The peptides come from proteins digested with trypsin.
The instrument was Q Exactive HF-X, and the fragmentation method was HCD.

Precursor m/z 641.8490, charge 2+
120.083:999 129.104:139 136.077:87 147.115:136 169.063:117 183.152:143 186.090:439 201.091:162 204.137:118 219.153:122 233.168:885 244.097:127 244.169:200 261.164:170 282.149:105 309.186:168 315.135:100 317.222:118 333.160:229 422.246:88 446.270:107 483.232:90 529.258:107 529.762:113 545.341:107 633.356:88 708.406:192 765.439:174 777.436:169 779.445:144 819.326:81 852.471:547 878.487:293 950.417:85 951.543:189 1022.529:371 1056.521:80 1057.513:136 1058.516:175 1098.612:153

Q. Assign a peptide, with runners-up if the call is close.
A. FINEAYVELGK (prob. 0.99)

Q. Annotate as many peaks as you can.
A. 120.08 imm F, 129.10 y1-H2O+, 136.08 imm Y, 147.12 y1+, 201.09 internal EA, 204.14 y2+, 233.17 a2+, 244.10 internal NE, 261.16 b2+, 315.14 internal NEA, 317.22 y3+, 446.27 y4+, 545.34 y5+, 708.41 y6+, 779.45 y7+, 1022.53 y9+

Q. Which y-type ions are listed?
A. y1, y2, y3, y4, y5, y6, y7 and y9.

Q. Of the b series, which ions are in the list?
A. b2.

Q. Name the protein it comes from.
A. Nitric oxide synthase oxygenase (nosA, A0A2X0QB02, Brochothrix thermosphacta), residues 29 to 39; number of other genes with the same peptide: 1.

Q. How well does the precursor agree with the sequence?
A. Referenced to the computed m/z of 641.8375, the error is +17.9 ppm.